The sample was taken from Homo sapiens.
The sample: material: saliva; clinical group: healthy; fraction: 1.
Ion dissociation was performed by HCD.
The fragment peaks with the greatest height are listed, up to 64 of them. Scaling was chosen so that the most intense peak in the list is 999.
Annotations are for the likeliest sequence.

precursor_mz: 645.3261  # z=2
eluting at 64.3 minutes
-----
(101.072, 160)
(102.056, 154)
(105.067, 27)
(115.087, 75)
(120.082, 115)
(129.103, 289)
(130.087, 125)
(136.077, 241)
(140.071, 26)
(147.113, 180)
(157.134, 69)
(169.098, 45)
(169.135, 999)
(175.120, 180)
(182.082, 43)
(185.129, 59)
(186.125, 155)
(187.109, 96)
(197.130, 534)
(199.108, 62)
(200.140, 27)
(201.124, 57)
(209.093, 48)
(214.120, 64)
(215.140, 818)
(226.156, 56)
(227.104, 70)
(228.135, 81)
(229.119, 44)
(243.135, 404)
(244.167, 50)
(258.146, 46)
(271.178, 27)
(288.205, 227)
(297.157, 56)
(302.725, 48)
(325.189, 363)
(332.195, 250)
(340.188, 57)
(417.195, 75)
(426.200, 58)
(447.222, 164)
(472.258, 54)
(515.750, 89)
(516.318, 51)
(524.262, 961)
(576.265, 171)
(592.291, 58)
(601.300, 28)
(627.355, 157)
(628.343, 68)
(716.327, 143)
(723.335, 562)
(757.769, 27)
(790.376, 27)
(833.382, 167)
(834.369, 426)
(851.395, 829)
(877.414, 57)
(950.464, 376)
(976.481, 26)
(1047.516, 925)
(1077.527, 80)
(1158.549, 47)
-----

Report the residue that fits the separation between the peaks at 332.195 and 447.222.
With a residue mass of 115.027, aspartate (D) matches the gap of 115.027.

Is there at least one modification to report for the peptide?
No, none to report.

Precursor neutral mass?
The value is 1288.638 Da, the product of (m/z − 1.00728) and 2.

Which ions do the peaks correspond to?
101.072 immonium Q
102.056 immonium E
120.082 immonium F
129.103 y1-H2O
130.087 y1-NH3
147.113 y1
169.135 internal PV-CO
197.130 internal PV
199.108 internal EP-CO
200.140 internal VQ-CO
209.093 internal EP-H2O
215.140 a2
227.104 internal EP
228.135 internal VQ
243.135 b2
258.146 y2-NH3
325.189 internal PVQ
332.195 y3
340.188 b3
417.195 y7-H2O++
426.200 y7++
447.222 y4
472.258 internal PVQF
515.750 y9-NH3++
524.262 y9++
576.265 y5
601.300 internal PVQFE
716.327 internal PVQFED
723.335 y6
833.382 y7-H2O
834.369 y7-NH3
851.395 y7
950.464 y8
1047.516 y9
1158.549 y10-H2O

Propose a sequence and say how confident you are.
LEPVQFEDGQK
Confidence: 99%

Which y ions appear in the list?
y1, y3, y4, y5, y6, y7, y8 and y9.